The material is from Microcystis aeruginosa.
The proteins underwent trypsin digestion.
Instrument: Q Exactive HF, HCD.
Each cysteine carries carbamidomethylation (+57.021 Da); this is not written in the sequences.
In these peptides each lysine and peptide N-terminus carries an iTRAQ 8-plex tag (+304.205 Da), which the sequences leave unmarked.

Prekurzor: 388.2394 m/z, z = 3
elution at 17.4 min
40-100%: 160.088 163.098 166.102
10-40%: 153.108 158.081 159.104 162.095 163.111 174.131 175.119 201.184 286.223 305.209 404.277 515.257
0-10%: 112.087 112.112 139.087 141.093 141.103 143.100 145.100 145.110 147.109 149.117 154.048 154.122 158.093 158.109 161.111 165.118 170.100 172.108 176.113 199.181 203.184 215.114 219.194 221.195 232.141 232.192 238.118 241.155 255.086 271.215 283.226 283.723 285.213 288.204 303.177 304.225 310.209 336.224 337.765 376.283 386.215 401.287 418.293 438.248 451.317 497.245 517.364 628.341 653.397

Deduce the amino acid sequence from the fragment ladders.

Neutral mass 1161.696 Da (precursor m/z 388.2394, 3+).

y series, C-terminal end first, starting from the mass of water plus a proton (19.018):
y1 175.119: +156.101 = R
y2 232.141: +57.022 = G
y3 303.177: +71.036 = A
MH+ exceeds the last y ion by 859.53, corresponding to a gap (residues unknown)

b fragments, read from the N-terminus, starting with one proton (1.007):
b1 404.277: +403.270 = V with the terminal +304.21
b2 517.364: +113.087 = L/I

The complement of y 303.177 lies 343.17 from b 517.364: a gap (residues unknown)

Combined: VL[343.17]AGR. These steps give only the mass of each gap. L is written for L/I.

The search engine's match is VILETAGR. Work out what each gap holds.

343.17 Da is LET, whose residues add up to 343.174.
The peptide's calculated mass is 1161.702 Da.

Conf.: 0.95
Assignments:
  112.087 imm. R-NH3
  158.093 y1-NH3
  175.119 y1
  215.114 y2-NH3
  232.141 y2
  303.177 y3
  376.283 a1
  386.215 y4-H2O
  404.277 b1
  515.257 y5-H2O
  517.364 b2
  628.341 y6-H2O